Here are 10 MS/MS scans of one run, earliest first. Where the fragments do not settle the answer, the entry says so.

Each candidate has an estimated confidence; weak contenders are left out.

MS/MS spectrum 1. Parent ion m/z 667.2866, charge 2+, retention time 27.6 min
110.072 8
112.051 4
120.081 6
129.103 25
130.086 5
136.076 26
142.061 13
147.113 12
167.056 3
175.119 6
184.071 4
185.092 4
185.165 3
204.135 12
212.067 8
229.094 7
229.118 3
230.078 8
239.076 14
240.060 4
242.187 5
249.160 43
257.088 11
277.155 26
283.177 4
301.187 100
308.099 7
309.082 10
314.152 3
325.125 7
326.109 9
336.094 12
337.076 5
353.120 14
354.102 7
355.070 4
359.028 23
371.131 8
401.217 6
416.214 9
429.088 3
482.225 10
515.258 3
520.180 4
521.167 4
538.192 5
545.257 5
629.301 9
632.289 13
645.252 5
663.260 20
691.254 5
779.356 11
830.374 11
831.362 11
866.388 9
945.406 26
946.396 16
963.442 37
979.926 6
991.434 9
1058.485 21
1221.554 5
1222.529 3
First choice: [+27.9949]-NNNPSFSEDPGK [low, 60%] / anything else [low, 40%]
Matched peaks: immonium F = 120.081 | y1-H2O = 129.103 | y1-NH3 = 130.086 | y1 = 147.113 | internal PS = 185.092 | y2 = 204.135 | a2 = 229.094 | b2-H2O = 239.076 | b2-NH3 = 240.060 | b2 = 257.088 | y3-H2O = 283.177 | y3 = 301.187 | b3-H2O = 353.120 | b3-NH3 = 354.102 | b3 = 371.131 | y4 = 416.214 | y9^2+ = 482.225 | b5-NH3 = 538.192 | y5 = 545.257 | y6 = 632.289 | internal PSFSED = 663.260 | y7 = 779.356 | y8 = 866.388 | y9 = 963.442

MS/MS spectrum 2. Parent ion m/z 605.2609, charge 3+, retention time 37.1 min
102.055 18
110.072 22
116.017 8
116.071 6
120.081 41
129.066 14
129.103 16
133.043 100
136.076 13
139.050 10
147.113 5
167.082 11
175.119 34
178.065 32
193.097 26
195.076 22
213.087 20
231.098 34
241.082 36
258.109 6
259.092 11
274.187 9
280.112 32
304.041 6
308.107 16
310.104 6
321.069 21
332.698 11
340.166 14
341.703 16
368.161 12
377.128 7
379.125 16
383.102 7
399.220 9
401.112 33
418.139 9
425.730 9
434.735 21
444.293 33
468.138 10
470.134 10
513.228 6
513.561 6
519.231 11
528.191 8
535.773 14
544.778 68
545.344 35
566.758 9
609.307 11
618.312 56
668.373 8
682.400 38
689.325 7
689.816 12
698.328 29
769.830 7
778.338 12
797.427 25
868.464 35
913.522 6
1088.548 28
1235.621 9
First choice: unassigned

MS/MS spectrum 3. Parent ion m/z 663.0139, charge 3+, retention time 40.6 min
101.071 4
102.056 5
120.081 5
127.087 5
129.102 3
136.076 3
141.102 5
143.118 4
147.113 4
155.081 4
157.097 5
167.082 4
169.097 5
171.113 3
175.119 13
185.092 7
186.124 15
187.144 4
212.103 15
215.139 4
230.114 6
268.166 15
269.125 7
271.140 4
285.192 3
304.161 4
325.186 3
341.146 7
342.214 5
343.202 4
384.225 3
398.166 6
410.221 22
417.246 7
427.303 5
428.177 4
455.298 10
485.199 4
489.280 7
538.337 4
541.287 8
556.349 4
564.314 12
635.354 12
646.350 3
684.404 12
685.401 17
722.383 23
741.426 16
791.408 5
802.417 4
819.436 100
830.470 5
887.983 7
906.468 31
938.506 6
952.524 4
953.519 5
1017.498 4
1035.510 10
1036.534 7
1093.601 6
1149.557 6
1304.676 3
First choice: [+57.0215]-VKGITQGPNESPSAFLER [high, 85%] / anything else [very low, 15%]
Chemical formula: C86H139N25O29; Cleavages seen: 17 of 17
Matched peaks: immonium Q = 101.071 | immonium E = 102.056 | immonium F = 120.081 | internal GP-CO = 127.087 | a1 = 129.102 | internal GI-CO = 143.118 | internal GP = 155.081 | b1 = 157.097 | internal SP-H2O = 167.082 | internal GI = 171.113 | y1 = 175.119 | internal SP = 185.092 | internal KG = 186.124 | internal IT-CO = 187.144 | internal PN = 212.103 | internal IT = 215.139 | internal TQ = 230.114 | b2-NH3 = 268.166 | internal GPN = 269.125 | b2 = 285.192 | y2 = 304.161 | b3-NH3 = 325.186 | internal PNE = 341.146 | b3 = 342.214 | internal GPNE = 398.166 | y7^2+ = 410.221 | y3 = 417.246 | a4 = 427.303 | internal PNES = 428.177 | b4 = 455.298 | b5-H2O = 538.337 | b10^2+ = 541.287 | b5 = 556.349 | y4 = 564.314 | y5 = 635.354 | b6 = 684.404 | y6 = 722.383 | b7 = 741.426 | y7-NH3 = 802.417 | y7 = 819.436 | y8 = 906.468 | b9 = 952.524 | b9 iso1 = 953.519 | y9-H2O = 1017.498 | y9 = 1035.510 | y10 = 1149.557

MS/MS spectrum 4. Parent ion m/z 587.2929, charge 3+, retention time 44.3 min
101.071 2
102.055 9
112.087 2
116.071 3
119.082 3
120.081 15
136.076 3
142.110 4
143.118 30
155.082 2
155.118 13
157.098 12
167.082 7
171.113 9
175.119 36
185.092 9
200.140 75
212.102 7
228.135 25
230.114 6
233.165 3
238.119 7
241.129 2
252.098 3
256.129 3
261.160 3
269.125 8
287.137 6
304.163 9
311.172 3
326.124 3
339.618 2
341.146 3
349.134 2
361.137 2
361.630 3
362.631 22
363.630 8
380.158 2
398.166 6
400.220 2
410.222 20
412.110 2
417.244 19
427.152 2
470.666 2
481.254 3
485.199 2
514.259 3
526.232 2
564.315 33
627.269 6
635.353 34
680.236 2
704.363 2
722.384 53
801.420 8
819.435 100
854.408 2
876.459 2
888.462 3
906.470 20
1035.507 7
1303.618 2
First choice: [+57.0215]-GITQGPNESPSAFLER [moderate, 70%] / anything else [very low, 30%]
Matched peaks: immonium Q = 101.071 | immonium E = 102.055 | immonium R-NH3 = 112.087 | immonium F = 120.081 | internal GP = 155.082 | internal SP-CO = 157.098 | internal SP-H2O = 167.082 | y1 = 175.119 | internal SP = 185.092 | a2 = 200.140 | internal PN = 212.102 | b2 = 228.135 | internal TQ = 230.114 | internal FL-CO = 233.165 | internal PSA-H2O = 238.119 | internal PSA = 256.129 | internal FL = 261.160 | internal GPN = 269.125 | y2-NH3 = 287.137 | y2 = 304.163 | b3-H2O = 311.172 | internal PNE = 341.146 | internal GPNE = 398.166 | y3-NH3 = 400.220 | y7^2+ = 410.222 | y3 = 417.244 | b5 = 514.259 | y4 = 564.315 | y5 = 635.353 | y6-H2O = 704.363 | y6 = 722.384 | y7-H2O = 801.420 | y7 = 819.435 | b8 = 854.408 | y8-H2O = 888.462 | y8 = 906.470 | y9 = 1035.507 | y12 = 1303.618

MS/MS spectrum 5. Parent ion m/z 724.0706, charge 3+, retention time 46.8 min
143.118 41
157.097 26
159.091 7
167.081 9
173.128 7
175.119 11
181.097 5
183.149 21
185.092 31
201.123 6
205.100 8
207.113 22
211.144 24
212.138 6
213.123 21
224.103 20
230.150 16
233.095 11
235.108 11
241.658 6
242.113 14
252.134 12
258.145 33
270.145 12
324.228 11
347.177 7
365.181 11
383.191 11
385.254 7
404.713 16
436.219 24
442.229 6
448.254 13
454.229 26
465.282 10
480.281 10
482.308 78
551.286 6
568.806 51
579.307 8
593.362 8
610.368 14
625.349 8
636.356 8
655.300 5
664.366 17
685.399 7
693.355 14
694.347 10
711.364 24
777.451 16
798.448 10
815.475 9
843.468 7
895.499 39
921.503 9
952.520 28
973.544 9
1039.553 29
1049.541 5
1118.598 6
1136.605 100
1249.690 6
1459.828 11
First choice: [+57.0215]-LSPSPTAPILPSGPSTQPPLR [low, 60%] / anything else [low, 40%]
Matched peaks: a1 = 143.118 | internal SP-CO = 157.097 | internal SP-H2O = 167.081 | y1 = 175.119 | internal PI-CO = 183.149 | internal SP = 185.092 | internal PI = 211.144 | internal PSG-H2O = 224.103 | a2 = 230.150 | y4^2+ = 241.658 | internal PSG = 242.113 | internal PTA-H2O = 252.134 | b2 = 258.145 | internal PTA = 270.145 | internal PIL = 324.228 | internal PSPT = 383.191 | y3 = 385.254 | b4 = 442.229 | y8^2+ = 448.254 | internal PSPTA = 454.229 | y4-NH3 = 465.282 | internal PTAPI = 480.281 | y4 = 482.308 | y11^2+ = 568.806 | internal PTAPIL = 593.362 | y5 = 610.368 | y12^2+ = 625.349 | b7-H2O = 693.355 | b7 = 711.364 | y7 = 798.448 | y8 = 895.499 | b9 = 921.503 | y9 = 952.520 | y10 = 1039.553 | y11-H2O = 1118.598 | y11 = 1136.605 | y12 = 1249.690 | y14 = 1459.828

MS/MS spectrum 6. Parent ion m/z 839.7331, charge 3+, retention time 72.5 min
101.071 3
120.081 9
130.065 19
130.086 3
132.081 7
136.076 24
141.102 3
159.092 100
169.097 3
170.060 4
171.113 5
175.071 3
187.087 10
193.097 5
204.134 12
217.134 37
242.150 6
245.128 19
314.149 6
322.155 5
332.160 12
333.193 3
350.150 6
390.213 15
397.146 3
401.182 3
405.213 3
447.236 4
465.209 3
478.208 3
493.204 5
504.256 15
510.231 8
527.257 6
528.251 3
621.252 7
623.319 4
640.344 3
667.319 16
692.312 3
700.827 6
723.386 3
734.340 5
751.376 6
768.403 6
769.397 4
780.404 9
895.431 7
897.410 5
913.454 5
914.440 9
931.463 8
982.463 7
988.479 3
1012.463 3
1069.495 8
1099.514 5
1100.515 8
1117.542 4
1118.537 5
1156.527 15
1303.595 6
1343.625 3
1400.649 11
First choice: no reliable match

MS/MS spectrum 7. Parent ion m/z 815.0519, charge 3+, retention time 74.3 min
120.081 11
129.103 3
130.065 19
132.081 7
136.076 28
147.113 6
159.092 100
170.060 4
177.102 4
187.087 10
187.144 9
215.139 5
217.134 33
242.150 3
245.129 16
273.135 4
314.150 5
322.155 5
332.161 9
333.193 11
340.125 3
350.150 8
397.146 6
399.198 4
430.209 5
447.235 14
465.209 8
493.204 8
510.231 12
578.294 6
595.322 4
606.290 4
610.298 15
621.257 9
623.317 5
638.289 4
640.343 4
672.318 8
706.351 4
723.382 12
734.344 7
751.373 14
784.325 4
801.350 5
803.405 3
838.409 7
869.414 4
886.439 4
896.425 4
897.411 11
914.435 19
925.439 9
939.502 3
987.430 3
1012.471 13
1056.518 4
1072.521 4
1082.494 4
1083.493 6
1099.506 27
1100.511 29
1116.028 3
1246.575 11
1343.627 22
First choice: LGGNGQ[-17.0265]LQYWPFSSSDLYNWK [moderate, 65%] / LGGN[-17.0265]GQLQYWPFSSSDLYNWK [very low, 10%] / anything else [very low, 25%]
The peaks do not settle the modification site.
Matched peaks, taking the likeliest candidate: immonium F = 120.081 | y1-H2O = 129.103 | immonium Y = 136.076 | y1 = 147.113 | immonium W = 159.092 | internal PF-CO = 217.134 | internal LQ = 242.150 | internal PF = 245.129 | internal PFS-H2O = 314.150 | internal YW-CO = 322.155 | internal PFS = 332.161 | y2 = 333.193 | internal GNGQ[-17.0265] = 340.125 | internal YW = 350.150 | b5 = 399.198 | y3-NH3 = 430.209 | y3 = 447.235 | b6-NH3 = 493.204 | b6 = 510.231 | a7 = 595.322 | b7-NH3 = 606.290 | y4 = 610.298 | b7 = 623.317 | y11^2+ = 672.318 | y5-NH3 = 706.351 | y5 = 723.382 | b8-NH3 = 734.344 | b8 = 751.373 | y6 = 838.409 | a9 = 886.439 | b9-H2O = 896.425 | b9-NH3 = 897.411 | b9 = 914.435 | y7 = 925.439 | y8 = 1012.471 | a10 = 1072.521 | b10-NH3 = 1083.493 | y9 = 1099.506 | b10 = 1100.511 | y10 = 1246.575 | y11 = 1343.627

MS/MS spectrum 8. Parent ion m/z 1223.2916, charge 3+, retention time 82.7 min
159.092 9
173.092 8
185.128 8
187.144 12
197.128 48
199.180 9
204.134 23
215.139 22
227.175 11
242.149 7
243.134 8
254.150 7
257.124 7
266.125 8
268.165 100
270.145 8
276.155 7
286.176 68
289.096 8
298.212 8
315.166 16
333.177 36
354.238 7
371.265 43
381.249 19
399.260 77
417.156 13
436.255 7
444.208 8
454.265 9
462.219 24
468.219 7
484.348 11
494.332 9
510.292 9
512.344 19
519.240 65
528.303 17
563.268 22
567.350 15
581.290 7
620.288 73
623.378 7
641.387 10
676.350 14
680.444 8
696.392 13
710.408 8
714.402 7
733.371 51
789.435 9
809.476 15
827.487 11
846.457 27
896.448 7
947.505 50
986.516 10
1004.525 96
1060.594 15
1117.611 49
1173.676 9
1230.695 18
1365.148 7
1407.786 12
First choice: LTALIESVLTTHQPTWDDC[+57.0215]QQLLGTLLTGEEK[+57.0215] [low, 55%] / LTALIESVLTTHQPTWDDC[+57.0215]QQLLGTLLTGEE[+57.0215]K [very low, 15%] / anything else [very low, 30%]
The peaks do not settle the modification site.
Matched peaks, taking the likeliest candidate: immonium W = 159.092 | internal TA = 173.092 | internal AL = 185.128 | a2 = 187.144 | b2-H2O = 197.128 | internal LI-CO = 199.180 | y1 = 204.134 | b2 = 215.139 | internal LI = 227.175 | internal QL = 242.149 | internal IE = 243.134 | internal QQ = 257.124 | internal HQ = 266.125 | b3-H2O = 268.165 | b3 = 286.176 | internal C[+57.0215]Q = 289.096 | internal ALI = 298.212 | y2-H2O = 315.166 | y2 = 333.177 | a4 = 371.265 | b4-H2O = 381.249 | b4 = 399.260 | internal C[+57.0215]QQ = 417.156 | y3-H2O = 444.208 | y3 = 462.219 | internal TTHQ = 468.219 | a5 = 484.348 | b5-H2O = 494.332 | b5 = 512.344 | y4 = 519.240 | y5 = 620.288 | b6-H2O = 623.378 | b6 = 641.387 | b7-H2O = 710.408 | y6 = 733.371 | b8-H2O = 809.476 | b8 = 827.487 | y7 = 846.457 | y8 = 947.505 | y9-H2O = 986.516 | y9 = 1004.525 | y10 = 1117.611 | y11 = 1230.695 | b13 = 1407.786

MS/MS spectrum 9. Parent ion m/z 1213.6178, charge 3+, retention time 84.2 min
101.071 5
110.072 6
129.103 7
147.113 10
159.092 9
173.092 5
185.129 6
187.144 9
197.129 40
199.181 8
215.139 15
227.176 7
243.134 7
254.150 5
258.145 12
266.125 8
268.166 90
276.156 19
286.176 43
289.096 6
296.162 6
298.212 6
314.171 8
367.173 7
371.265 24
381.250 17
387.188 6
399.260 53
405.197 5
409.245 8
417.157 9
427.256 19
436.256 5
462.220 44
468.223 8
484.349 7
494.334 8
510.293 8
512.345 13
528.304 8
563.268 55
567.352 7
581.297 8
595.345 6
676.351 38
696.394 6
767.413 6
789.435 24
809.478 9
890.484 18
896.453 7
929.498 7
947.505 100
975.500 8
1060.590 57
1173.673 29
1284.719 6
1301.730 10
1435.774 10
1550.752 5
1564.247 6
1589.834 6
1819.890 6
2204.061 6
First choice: LTALIESVLT[+27.9949]THQPTWDDC[+57.0215]QQLLGTLLTGEEK [low, 40%] / LTALIESVLTT[+27.9949]HQPTWDDC[+57.0215]QQLLGTLLTGEEK [very low, 35%] / LTALIES[+27.9949]VLTTHQPTWDDC[+57.0215]QQLLGTLLTGEEK [very low, 5%] / anything else [very low, 20%]
The peaks do not settle the modification site.
Matched peaks, taking the likeliest candidate: immonium Q = 101.071 | immonium H = 110.072 | y1-H2O = 129.103 | y1 = 147.113 | immonium W = 159.092 | internal TA = 173.092 | internal AL = 185.129 | a2 = 187.144 | b2-H2O = 197.129 | internal LI-CO = 199.181 | b2 = 215.139 | internal LI = 227.176 | internal IE = 243.134 | y2-H2O = 258.145 | internal HQ = 266.125 | b3-H2O = 268.166 | y2 = 276.156 | b3 = 286.176 | internal C[+57.0215]Q = 289.096 | internal ALI = 298.212 | internal THQ = 367.173 | a4 = 371.265 | b4-H2O = 381.250 | y3-H2O = 387.188 | b4 = 399.260 | y3 = 405.197 | internal C[+57.0215]QQ = 417.157 | internal ALIE = 427.256 | y4 = 462.220 | a5 = 484.349 | b5-H2O = 494.334 | b5 = 512.345 | y5 = 563.268 | y6 = 676.351 | y7 = 789.435 | b8-H2O = 809.478 | y8 = 890.484 | y9-H2O = 929.498 | y9 = 947.505 | y10 = 1060.590 | y11 = 1173.673 | y12 = 1301.730 | b13 = 1435.774 | y27^2+ = 1564.247 | y14 = 1589.834 | y16 = 1819.890 | y19 = 2204.061

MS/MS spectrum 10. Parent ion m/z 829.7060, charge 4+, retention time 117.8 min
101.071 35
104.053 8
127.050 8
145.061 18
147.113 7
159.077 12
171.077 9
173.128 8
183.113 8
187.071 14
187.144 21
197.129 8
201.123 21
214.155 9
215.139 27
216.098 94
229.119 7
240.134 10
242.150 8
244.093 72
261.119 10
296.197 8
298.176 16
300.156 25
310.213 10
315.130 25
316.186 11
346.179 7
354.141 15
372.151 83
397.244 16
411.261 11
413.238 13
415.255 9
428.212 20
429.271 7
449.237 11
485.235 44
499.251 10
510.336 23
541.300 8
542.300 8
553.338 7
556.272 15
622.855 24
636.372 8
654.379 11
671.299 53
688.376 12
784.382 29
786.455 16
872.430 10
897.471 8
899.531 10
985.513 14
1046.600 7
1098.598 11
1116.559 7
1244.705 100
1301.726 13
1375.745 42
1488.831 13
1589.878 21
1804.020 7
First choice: [+57.0215]-DAQIADILSTAGTVVTITIMPTFIFEHIIK [moderate, 70%] / anything else [very low, 30%]
Matched peaks: immonium Q = 101.071 | immonium M = 104.053 | a1 = 145.061 | y1 = 147.113 | internal GT = 159.077 | internal LS-CO = 173.128 | internal LS-H2O = 183.113 | internal AD = 187.071 | y3^2+ = 187.144 | internal TI-H2O = 197.129 | internal LS = 201.123 | internal QI-CO = 214.155 | internal TI = 215.139 | a2 = 216.098 | internal DI = 229.119 | internal QI = 242.150 | b2 = 244.093 | internal TIT-H2O = 298.176 | internal IAD = 300.156 | internal TIT = 316.186 | internal TIM = 346.179 | b3-H2O = 354.141 | b3 = 372.151 | internal IADI = 413.238 | internal ILST = 415.255 | internal QIAD = 428.212 | internal TITI = 429.271 | b4 = 485.235 | y4 = 510.336 | b5 = 556.272 | y10^2+ = 622.855 | b6 = 671.299 | y11^2+ = 688.376 | b7 = 784.382 | y6 = 786.455 | b8 = 897.471 | y7 = 899.531 | y8 = 1046.600 | y10 = 1244.705 | y11 = 1375.745 | y12 = 1488.831 | y13 = 1589.878 | y15 = 1804.020

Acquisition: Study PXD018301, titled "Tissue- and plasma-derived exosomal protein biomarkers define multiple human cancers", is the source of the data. Organisms in this study: Homo sapiens and Mus musculus. The study profiles the proteome of exosomes and exomeres from cancer cell lines, tissue explants, plasma and other bodily fluids to find pan-exosome markers and cancer-specific exosomal protein biomarkers. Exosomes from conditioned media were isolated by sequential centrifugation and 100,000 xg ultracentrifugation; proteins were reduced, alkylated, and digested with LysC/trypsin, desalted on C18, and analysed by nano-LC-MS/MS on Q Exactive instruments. Conditions of this sample: strain: AsPC-1 (pancreatic cancer cell line); material: exosomes from cell culture supernatant; extract: sequential ultracentrifugation, tryptic digest. The digest was prepared with trypsin. Acquired with HCD fragmentation.